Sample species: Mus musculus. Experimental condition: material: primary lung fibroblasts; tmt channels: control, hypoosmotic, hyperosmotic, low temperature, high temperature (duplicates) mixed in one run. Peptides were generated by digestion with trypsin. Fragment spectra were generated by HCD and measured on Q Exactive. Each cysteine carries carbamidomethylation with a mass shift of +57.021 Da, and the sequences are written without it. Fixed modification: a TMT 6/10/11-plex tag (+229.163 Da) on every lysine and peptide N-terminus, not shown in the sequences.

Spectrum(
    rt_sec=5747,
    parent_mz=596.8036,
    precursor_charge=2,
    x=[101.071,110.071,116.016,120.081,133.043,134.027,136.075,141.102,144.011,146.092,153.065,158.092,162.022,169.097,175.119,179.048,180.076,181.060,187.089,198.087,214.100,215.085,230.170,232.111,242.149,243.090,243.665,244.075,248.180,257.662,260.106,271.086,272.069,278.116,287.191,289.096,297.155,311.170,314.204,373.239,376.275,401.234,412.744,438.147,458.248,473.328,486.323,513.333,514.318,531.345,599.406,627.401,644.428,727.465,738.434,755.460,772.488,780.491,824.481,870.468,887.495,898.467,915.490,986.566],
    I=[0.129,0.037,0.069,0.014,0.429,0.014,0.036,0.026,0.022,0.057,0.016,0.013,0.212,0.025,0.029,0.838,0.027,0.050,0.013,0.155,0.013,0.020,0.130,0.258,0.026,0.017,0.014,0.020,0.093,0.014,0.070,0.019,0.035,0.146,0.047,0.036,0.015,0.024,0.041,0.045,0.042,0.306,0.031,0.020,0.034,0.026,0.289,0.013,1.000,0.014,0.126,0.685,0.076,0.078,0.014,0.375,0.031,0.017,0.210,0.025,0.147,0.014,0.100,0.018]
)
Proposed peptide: GNLLQCVC
Certainty: 99%
Other possibilities: none
Molecular formula: C46[13C]4H86N13[15N]O15S2 | Calculated monoisotopic mass: 1191.5943 Da | Protein: Fibronectin (Fn1, P11276) | Protein positions: 254-261 | Taxon: Mus musculus | Neutral mass: 1191.593 Da | Termini: one end was not made by the enzyme | Residues the ladder does not order: none
Peak labels:
- y1, 179.048
- y2, 278.116
- y3, 438.147
- b1, 287.191
- b2, 401.234
- b3, 514.318
- b4, 627.401
- b5, 755.460
- b6, 915.490
- y2-H2O, 260.106
- b5-NH3, 738.434
- b6-NH3, 898.467
- a2, 373.239
- a3, 486.323
- a4, 599.406
- a5, 727.465
- a6, 887.495
- internal-LQ, 242.149
- internal-QC, 289.096
- immonium Q, 101.071
- immonium C(cam), 133.043
- cleaved tag, 230.170